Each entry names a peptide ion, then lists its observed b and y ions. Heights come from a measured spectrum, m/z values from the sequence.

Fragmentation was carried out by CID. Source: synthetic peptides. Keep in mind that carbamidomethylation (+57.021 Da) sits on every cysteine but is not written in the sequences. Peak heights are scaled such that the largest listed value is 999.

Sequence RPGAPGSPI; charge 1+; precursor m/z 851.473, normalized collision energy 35
254.161 739 b2
311.183 90 b3
316.187 30 y3
382.220 230 b4
470.261 529 y5
479.272 30 b5
536.294 290 b6
541.298 110 y6
598.320 20 y7
623.326 559 b7
695.372 519 y8
720.379 999 b8

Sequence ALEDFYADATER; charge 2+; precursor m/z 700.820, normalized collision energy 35
304.162 60 y2
314.171 50 b3
405.209 200 y3
413.190 20 y7^2+
429.198 110 b4
476.246 210 y4
486.725 10 y8^2+
576.266 330 b5
591.273 549 y5
608.759 260 y10^2+
662.310 899 y6
665.302 110 y11^2+
739.330 370 b6
810.367 270 b7
825.374 999 y7
925.394 120 b8
972.442 250 y8
996.431 150 b9
1087.469 340 y9
1097.479 70 b10
1216.512 250 y10
1226.521 30 b11

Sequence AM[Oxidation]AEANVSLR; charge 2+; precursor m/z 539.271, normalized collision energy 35
175.119 20 y1
219.080 180 b2
288.203 40 y2
290.117 90 b3
375.235 320 y3
419.159 100 b4
474.303 90 y4
490.197 110 b5
503.753 140 y9^2+
588.346 190 y5
604.240 40 b6
659.383 350 y6
703.308 140 b7
788.426 270 y7
790.340 30 b8
859.463 999 y8
903.424 20 b9

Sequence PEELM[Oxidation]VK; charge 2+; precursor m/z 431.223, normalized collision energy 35
147.113 65 y1
227.103 344 b2
246.181 49 y2
318.175 33 y5^2+
356.145 131 b3
382.697 33 y6^2+
393.217 98 y3
469.229 65 b4
506.301 197 y4
616.265 65 b5
635.343 999 y5
715.333 82 b6
764.386 491 y6

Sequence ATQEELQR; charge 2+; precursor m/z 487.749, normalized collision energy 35
173.092 90 b2
175.119 180 y1
273.156 10 y4^2+
301.151 50 b3
303.178 200 y2
337.677 30 y5^2+
401.706 999 y6^2+
416.262 240 y3
430.193 280 b4
452.230 310 y7^2+
545.304 190 y4
559.236 100 b5
672.320 110 b6
674.347 380 y5
800.378 210 b7
802.405 350 y6

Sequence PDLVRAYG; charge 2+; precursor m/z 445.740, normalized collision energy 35
213.087 649 b2
239.103 80 y2
291.174 30 b5^2+
310.140 30 y3
326.171 280 b3
326.692 120 b6^2+
339.700 30 y6^2+
397.214 110 y7^2+
408.224 859 b7^2+
425.239 140 b4
466.241 390 y4
565.309 589 y5
581.341 80 b5
652.378 170 b6
678.393 999 y6
793.420 519 y7
815.441 20 b7

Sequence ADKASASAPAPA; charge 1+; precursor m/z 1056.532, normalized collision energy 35
355.198 30 y4
473.235 30 b5
513.267 10 y6
544.273 100 b6
631.305 90 b7
671.336 20 y8
702.342 999 b8
742.373 40 y9
799.394 40 b9
870.468 779 y10
967.484 50 b11
985.495 30 y11

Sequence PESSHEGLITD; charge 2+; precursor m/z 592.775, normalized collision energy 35
227.103 90 b2
235.092 380 y2
314.135 20 b3
348.177 80 y3
362.648 70 b7^2+
401.167 20 b4
419.190 340 b8^2+
475.733 450 b9^2+
479.727 30 y9^2+
526.256 829 b10^2+
538.226 130 b5
544.249 20 y10^2+
647.325 50 y6
667.268 200 b6
724.290 120 b7
784.384 40 y7
837.374 549 b8
871.416 20 y8
950.458 999 b9
958.448 180 y9
1051.505 20 b10
1087.490 30 y10